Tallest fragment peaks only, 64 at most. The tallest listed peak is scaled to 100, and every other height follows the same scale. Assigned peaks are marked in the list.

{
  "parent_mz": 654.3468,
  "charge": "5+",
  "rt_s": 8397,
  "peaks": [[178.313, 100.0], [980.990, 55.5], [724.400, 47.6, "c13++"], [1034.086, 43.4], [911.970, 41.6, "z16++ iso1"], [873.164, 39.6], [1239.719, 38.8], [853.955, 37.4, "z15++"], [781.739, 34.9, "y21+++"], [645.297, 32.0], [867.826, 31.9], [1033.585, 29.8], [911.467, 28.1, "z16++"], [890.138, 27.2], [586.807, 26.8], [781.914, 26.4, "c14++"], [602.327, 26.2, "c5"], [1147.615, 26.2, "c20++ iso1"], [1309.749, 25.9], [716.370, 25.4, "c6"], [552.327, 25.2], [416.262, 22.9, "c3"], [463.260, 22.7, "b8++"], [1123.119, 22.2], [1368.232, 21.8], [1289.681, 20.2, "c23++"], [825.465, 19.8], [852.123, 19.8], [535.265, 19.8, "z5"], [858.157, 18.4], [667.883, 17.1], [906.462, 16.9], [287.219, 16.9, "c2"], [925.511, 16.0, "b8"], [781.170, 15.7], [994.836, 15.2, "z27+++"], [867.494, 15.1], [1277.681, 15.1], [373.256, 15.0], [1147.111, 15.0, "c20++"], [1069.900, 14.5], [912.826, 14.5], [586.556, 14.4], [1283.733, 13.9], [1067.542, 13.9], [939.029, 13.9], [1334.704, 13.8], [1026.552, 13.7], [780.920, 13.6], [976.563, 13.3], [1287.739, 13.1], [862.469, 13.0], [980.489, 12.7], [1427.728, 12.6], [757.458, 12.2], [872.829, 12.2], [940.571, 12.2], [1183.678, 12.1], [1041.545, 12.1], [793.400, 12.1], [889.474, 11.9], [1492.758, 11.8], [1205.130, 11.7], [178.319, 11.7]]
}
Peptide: RIEDANLIPPVPDDKFQDLVDAVRAEKGF [0.90]
Modified residues: none; Molecular formula: C146H231N39O46; Calculated mass: 3266.6935 Da; Mass error: +1.2 ppm; Share of listed intensity explained: 31%; Cleavages seen: 10 of 28; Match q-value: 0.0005; Species: Homo sapiens; Observed mass: 3266.698 Da; Order taken from the database: R1-I2, D4-A5, P9-D13, K15-V20, D21-V23, A25-F29

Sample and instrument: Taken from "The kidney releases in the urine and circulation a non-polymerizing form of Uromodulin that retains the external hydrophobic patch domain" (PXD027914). The biological source of the sample is Homo sapiens. Sample conditions: method: Orbitrap Fusion Lumos, chymotrypsin digest, EThcD. Digestion of the proteins employed chymotrypsin. Fragmentation was carried out by EThcD.